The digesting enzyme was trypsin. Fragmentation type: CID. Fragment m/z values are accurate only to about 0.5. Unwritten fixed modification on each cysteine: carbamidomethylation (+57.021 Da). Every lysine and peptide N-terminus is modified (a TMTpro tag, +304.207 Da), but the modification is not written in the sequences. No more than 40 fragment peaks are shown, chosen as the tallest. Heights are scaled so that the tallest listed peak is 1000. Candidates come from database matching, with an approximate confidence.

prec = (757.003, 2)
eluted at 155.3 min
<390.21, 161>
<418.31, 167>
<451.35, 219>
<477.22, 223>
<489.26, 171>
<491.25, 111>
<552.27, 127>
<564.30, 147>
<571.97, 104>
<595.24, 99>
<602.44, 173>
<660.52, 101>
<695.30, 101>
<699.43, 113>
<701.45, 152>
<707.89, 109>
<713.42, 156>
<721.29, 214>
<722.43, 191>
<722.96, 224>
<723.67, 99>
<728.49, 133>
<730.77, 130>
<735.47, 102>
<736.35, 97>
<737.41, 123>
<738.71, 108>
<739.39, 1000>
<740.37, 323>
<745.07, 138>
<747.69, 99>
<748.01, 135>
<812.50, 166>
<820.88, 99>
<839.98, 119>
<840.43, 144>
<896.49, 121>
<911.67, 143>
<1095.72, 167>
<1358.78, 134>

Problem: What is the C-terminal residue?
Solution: Lysine (K).

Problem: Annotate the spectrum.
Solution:
mz,ion
418.31,b1
451.35,y1
489.26,b2
552.27,y2
602.44,b3
699.43,y3
701.45,b4
748.01,precursor-H2O++
812.50,y4
911.67,y5
1095.72,y7

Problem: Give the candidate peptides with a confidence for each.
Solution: LAIVLFTK [high, 99%]

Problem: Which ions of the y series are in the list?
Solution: y1, y2, y3, y4, y5 and y7.

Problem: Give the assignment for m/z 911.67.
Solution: The m/z 911.67 peak is y5, meaning the last 5 residues (VLFTK), charge 1+.

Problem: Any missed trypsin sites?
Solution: Zero.

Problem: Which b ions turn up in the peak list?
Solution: b1, b2, b3 and b4.